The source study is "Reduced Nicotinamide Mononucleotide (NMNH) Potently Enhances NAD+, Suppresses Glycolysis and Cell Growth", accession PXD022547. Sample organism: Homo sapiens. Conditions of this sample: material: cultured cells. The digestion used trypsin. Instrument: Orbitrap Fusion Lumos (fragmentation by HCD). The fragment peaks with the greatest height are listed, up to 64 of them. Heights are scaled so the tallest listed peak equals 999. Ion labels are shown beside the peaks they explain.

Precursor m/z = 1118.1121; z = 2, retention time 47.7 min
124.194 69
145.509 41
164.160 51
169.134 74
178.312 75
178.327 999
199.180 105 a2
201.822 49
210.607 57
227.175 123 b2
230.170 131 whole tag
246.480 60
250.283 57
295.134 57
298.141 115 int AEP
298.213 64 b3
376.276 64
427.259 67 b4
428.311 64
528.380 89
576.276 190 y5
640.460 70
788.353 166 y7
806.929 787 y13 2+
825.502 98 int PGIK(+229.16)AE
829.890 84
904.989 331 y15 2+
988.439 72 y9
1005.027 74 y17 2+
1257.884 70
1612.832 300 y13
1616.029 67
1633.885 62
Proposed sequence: LLAEPVPGIK(+229.16)AEPDESNAR 90%
Formula: C95[13C]4H164N25[15N]O32; Mass error: -0.6 ppm; Bonds covered: 7 of 18; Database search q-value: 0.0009; Precursor neutral mass: 2234.210 Da